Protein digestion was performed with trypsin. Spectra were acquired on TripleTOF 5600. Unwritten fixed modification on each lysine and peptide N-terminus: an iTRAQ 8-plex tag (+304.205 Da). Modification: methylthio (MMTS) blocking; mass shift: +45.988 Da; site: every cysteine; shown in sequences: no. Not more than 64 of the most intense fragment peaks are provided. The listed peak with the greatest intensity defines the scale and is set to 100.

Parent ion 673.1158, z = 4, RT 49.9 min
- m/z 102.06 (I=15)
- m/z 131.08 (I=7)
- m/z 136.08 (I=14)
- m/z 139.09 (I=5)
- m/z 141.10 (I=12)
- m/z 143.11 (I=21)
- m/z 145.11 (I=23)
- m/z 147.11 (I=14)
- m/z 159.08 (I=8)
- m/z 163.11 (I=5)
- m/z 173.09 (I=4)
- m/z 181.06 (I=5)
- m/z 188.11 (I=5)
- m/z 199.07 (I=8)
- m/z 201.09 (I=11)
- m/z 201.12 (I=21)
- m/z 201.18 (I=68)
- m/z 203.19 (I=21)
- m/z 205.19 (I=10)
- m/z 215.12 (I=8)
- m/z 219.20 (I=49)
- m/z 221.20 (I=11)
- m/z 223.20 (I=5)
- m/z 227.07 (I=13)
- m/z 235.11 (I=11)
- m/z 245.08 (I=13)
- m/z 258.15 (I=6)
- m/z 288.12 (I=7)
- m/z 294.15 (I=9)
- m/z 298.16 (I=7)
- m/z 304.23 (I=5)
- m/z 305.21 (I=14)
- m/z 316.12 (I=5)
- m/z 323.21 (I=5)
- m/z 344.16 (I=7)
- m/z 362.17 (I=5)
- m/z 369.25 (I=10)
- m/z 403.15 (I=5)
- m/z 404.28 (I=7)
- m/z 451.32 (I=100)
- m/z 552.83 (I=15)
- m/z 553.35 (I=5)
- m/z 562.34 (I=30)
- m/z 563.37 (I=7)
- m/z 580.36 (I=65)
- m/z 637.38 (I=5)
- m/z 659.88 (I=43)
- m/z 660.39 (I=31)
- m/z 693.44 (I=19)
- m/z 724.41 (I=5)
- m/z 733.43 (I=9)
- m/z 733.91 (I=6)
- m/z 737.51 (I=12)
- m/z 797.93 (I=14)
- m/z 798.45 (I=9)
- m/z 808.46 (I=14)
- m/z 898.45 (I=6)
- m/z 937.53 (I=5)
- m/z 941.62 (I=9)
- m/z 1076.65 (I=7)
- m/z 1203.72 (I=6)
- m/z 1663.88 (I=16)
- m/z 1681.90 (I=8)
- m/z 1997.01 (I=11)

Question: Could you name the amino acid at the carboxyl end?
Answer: Residue: lysine (K).

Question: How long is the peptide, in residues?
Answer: 15 residues in total.

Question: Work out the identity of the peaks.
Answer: E immonium = 102.06; Y immonium = 136.08; int SA = 159.08; int AE-CO = 173.09; int AE = 201.09; int ESA = 288.12; cleaved tag = 305.21; int AED = 316.12; int VDF = 362.17; y1+ = 451.32; b4++ = 552.83; y2-H2O+ = 562.34; y2+ = 580.36; b6++ = 659.88; y3+ = 693.44; b7-H2O++ = 724.41; b1+ = 737.51; b8++ = 797.93; y4+ = 808.46; b5+ = 1203.72; b9-H2O+ = 1663.88; b9+ = 1681.90; b12+ = 1997.01

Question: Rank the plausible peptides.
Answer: {"KFGYVDFESAEDLEK": "99%"}

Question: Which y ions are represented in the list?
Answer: y1, y2, y3 and y4.